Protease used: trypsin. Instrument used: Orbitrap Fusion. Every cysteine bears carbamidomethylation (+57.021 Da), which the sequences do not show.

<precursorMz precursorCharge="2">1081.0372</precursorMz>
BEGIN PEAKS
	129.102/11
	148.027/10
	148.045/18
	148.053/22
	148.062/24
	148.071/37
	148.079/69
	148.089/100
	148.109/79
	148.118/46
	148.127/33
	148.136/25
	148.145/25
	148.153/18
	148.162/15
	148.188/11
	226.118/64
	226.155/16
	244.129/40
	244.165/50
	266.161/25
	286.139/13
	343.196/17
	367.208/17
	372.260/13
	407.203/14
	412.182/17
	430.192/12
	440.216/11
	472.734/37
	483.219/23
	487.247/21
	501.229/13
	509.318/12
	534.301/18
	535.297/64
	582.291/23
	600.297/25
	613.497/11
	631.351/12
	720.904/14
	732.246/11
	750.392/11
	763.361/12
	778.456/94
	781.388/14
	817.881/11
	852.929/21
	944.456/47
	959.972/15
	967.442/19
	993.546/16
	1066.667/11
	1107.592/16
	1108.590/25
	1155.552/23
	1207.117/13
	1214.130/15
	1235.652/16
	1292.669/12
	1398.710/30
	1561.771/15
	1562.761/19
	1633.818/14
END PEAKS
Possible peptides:
1. GSVVDAAYYQNSQPATHKPK, 0.99
Elemental formula: C95H145N27O31 | Monoisotopic mass: 2160.0600 Da | Matched intensity: 39%
Assigned peaks:
BEGIN PEAKS
	129.102/11 [y1-H2O]
	148.027/10 [none]
	148.045/18 [none]
	148.053/22 [none]
	148.062/24 [none]
	148.071/37 [none]
	148.079/69 [none]
	148.089/100 [none]
	148.109/79 [none]
	148.118/46 [none]
	148.127/33 [none]
	148.136/25 [none]
	148.145/25 [none]
	148.153/18 [none]
	148.162/15 [none]
	148.188/11 [none]
	226.118/64 [b3-H2O]
	226.155/16 [y2-H2O]
	244.129/40 [b3]
	244.165/50 [y2]
	266.161/25 [none]
	286.139/13 [internal VDA]
	343.196/17 [b4]
	367.208/17 [internal THK]
	372.260/13 [y3]
	407.203/14 [internal PATH]
	412.182/17 [none]
	430.192/12 [none]
	440.216/11 [b5-H2O]
	472.734/37 [none]
	483.219/23 [none]
	487.247/21 [none]
	501.229/13 [none]
	509.318/12 [y4]
	534.301/18 [none]
	535.297/64 [internal PATHK]
	582.291/23 [b7-H2O]
	600.297/25 [b7]
	613.497/11 [none]
	631.351/12 [none]
	720.904/14 [none]
	732.246/11 [none]
	750.392/11 [none]
	763.361/12 [b8]
	778.456/94 [y7]
	781.388/14 [y13++]
	817.881/11 [none]
	852.929/21 [none]
	944.456/47 [none]
	959.972/15 [none]
	967.442/19 [none]
	993.546/16 [y9]
	1066.667/11 [none]
	1107.592/16 [y10]
	1108.590/25 [none]
	1155.552/23 [none]
	1207.117/13 [none]
	1214.130/15 [none]
	1235.652/16 [y11]
	1292.669/12 [none]
	1398.710/30 [y12]
	1561.771/15 [y13]
	1562.761/19 [y13 M+1]
	1633.818/14 [none]
END PEAKS